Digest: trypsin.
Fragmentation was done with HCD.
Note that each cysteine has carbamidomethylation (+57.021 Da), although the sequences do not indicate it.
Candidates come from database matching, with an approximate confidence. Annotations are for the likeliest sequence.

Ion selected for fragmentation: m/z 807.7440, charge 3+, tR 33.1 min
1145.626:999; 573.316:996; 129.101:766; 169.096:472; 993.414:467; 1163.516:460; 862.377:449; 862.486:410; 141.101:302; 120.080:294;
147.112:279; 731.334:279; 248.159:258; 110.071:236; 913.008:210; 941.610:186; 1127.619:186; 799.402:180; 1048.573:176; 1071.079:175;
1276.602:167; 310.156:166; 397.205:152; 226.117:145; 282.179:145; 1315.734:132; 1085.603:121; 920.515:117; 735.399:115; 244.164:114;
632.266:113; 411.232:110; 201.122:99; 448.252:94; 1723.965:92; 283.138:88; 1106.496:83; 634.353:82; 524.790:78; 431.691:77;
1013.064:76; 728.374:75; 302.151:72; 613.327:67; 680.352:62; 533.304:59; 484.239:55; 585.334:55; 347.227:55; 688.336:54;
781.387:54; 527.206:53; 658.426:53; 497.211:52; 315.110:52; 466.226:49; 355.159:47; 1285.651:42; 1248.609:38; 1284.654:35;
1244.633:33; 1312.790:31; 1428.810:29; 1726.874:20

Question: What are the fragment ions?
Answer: 147.112 is y1 +K; 248.159 is y2 +T; 347.227 is y3 +V; 533.304 is y4 +W; 634.353 is y5 +T; 735.399 is y6 +T; 920.515 is y8 +GK; 1048.573 is y10 +GA; 524.790 is y10^2; 1145.626 is y11 +P; 573.316 is y11^2; 1315.734 is y13 +GL; 1428.810 is y14 +I; 632.266 is b5; 731.334 is b6 +V; 862.377 is b7 +M; 431.691 is b7^2; 993.414 is b8 +M; 497.211 is b8^2; 1106.496 is b9 +I; 1163.516 is b10 +G; 1276.602 is b11 +L; 129.101 is y1-H2O; 1127.619 is y11-H2O; 226.117 is b2-H2O; 1248.609 is a11; 201.122 is int. VT; 283.138 is int. PGAG; 302.151 is int. MIG; 411.232 is int. PGAGK

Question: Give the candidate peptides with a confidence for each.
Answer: {"KDCEVVMMIGLPGAGKTTWVTK": 0.99}

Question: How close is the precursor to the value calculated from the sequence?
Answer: Calculation gives m/z 807.7495, hence an error of -6.8 ppm.